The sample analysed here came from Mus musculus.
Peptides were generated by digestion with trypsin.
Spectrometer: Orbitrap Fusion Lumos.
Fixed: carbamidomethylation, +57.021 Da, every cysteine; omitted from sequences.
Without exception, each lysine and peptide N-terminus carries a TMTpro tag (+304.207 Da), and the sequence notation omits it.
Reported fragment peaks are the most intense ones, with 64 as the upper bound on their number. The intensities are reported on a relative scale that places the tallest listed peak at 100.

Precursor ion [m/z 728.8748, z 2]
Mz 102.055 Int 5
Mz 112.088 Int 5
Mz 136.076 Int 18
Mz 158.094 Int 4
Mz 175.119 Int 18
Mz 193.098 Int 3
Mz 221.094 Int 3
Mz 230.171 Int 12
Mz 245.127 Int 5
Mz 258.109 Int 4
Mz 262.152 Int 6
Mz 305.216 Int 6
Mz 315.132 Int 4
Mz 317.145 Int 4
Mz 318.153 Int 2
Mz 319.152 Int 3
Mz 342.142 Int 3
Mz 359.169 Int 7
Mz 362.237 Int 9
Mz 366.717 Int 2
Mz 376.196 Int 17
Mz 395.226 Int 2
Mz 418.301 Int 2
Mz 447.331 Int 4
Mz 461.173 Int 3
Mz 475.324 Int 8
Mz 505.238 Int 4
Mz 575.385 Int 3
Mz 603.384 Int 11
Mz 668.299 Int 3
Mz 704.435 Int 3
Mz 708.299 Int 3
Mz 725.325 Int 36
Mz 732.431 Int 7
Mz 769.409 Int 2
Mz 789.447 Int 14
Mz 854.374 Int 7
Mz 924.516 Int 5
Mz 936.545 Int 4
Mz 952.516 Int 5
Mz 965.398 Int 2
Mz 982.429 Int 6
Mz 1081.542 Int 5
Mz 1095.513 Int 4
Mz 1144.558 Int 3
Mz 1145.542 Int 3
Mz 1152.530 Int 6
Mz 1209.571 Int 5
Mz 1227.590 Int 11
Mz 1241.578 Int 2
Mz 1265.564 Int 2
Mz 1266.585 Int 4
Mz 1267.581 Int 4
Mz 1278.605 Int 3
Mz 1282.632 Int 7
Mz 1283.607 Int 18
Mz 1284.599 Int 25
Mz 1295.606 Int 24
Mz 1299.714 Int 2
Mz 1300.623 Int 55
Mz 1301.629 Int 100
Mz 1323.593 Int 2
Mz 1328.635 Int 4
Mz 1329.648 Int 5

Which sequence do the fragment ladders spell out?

The precursor is at m/z 728.8748, its charge is 2+, and its neutral mass is 1455.735 Da.

From the C-terminus, the y series, with water plus one proton (19.018) as its origin:
y1 175.119: +156.101 = R
y2 262.152: +87.033 = S
y3 376.196: +114.044 = N
y4 505.238: +129.042 = E
y5 668.299: +163.061 = Y
y6 725.325: +57.026 = G
y7 854.374: +129.049 = E
y8 982.429: +128.055 = Q
y9 1095.513: +113.084 = L/I
MH+ exceeds the last y ion by 361.23, corresponding to G with the terminal +304.21

The b ladder begins at 1.007 (a proton) and is read from the N-terminus:
b1 362.237: +361.230 = G with the terminal +304.21
b2 475.324: +113.087 = L/I
b3 603.384: +128.060 = Q
b4 732.431: +129.047 = E
b5 789.447: +57.016 = G
b6 952.516: +163.069 = Y
b7 1081.542: +129.026 = E
b9 1282.632: +201.090 = a gap that could be N + S
Last b ion to whole peptide (MH+, less water): 156.10 = R

The match is GLQEGYENSR (calculated mass 1455.728 Da). Note that the steps do not separate L from I.

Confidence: 99%
Fragment ions:
| m/z | ion |
|---|---|
| 102.055 | immonium E |
| 112.088 | immonium R-NH3 |
| 136.076 | immonium Y |
| 158.094 | y1-NH3 |
| 175.119 | y1 |
| 245.127 | y2-NH3 |
| 262.152 | y2 |
| 305.216 | tag ion |
| 315.132 | internal QEG |
| 359.169 | y3-NH3 |
| 362.237 | b1 |
| 376.196 | y3 |
| 447.331 | a2 |
| 475.324 | b2 |
| 505.238 | y4 |
| 575.385 | a3 |
| 603.384 | b3 |
| 668.299 | y5 |
| 708.299 | y6-NH3 |
| 725.325 | y6 |
| 732.431 | b4 |
| 789.447 | b5 |
| 854.374 | y7 |
| 924.516 | a6 |
| 952.516 | b6 |
| 965.398 | y8-NH3 |
| 982.429 | y8 |
| 1081.542 | b7 |
| 1095.513 | y9 |
| 1282.632 | b9 |